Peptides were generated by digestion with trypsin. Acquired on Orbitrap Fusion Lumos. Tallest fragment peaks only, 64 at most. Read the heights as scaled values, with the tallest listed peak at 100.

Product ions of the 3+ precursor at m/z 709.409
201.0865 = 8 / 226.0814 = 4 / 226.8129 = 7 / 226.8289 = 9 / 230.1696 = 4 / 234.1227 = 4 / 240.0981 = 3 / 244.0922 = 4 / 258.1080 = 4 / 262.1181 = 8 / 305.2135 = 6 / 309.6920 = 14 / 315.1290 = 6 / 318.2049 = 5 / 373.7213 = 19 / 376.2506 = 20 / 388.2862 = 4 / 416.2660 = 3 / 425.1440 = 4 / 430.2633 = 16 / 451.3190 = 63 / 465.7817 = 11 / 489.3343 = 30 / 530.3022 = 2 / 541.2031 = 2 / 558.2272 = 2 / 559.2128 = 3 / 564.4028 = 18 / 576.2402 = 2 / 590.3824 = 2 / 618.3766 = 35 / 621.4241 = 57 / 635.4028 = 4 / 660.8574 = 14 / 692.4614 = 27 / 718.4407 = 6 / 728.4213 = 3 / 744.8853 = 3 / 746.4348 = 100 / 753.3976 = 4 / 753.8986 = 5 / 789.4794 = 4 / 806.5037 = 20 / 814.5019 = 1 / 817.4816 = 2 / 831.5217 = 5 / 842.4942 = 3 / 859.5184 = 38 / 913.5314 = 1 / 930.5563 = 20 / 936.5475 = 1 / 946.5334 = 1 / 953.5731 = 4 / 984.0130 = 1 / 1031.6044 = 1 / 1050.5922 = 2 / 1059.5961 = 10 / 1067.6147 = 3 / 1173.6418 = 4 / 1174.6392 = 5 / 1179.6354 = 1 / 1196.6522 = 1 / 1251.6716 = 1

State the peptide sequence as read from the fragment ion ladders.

Converting the precursor at m/z 709.409 (3+) to neutral mass gives 2125.205 Da.

For the y series, read from the C-terminus and start from water plus a proton (19.018):
y1 451.3190: +432.3012 = K(+304.21)
y2 564.4028: +113.0838 = L/I
y3 621.4241: +57.0213 = G
y4 692.4614: +71.0373 = A
y5 806.5037: +114.0423 = N
y6 953.5731: +147.0694 = F
y7 1067.6147: +114.0416 = N
y8 1196.6522: +129.0375 = E
Step from the last y ion to MH+: 929.56 = a stretch that the mass alone does not identify

b fragments, read from the N-terminus, starting with one proton (1.007):
b1 376.2506: +375.2433 = A with the terminal +304.21
b2 489.3343: +113.0837 = L/I
b3 618.3766: +129.0423 = E
b4 746.4348: +128.0582 = Q
b5 859.5184: +113.0836 = L/I
b6 930.5563: +71.0379 = A
b7 1059.5961: +129.0398 = E
b8 1173.6418: +114.0457 = N

Matched peptide: [+304.2071]-AIEQIAENFNAGLK[+304.2071]. Calculated mass: 2125.203 Da. The mass differences alone cannot distinguish L from I.

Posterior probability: 99%
Marked peaks: 201.0865 (internal-AE) | 226.0814 (internal-EN-H2O) | 234.1227 (internal-NF-CO) | 240.0981 (internal-EQ-H2O) | 244.0922 (internal-EN) | 258.1080 (internal-EQ) | 262.1181 (internal-NF) | 305.2135 (cleaved tag) | 315.1290 (internal-AEN) | 376.2506 (b1) | 451.3190 (y1) | 489.3343 (b2) | 564.4028 (y2) | 590.3824 (a3) | 618.3766 (b3) | 621.4241 (y3) | 692.4614 (y4) | 718.4407 (a4) | 728.4213 (b4-H2O) | 746.4348 (b4) | 789.4794 (y5-NH3) | 806.5037 (y5) | 831.5217 (a5) | 842.4942 (b5-NH3) | 859.5184 (b5) | 913.5314 (b6-NH3) | 930.5563 (b6) | 936.5475 (y6-NH3) | 953.5731 (y6) | 1031.6044 (a7) | 1050.5922 (y7-NH3) | 1059.5961 (b7) | 1067.6147 (y7) | 1173.6418 (b8) | 1174.6392 (b8 iso1) | 1179.6354 (y8-NH3) | 1196.6522 (y8)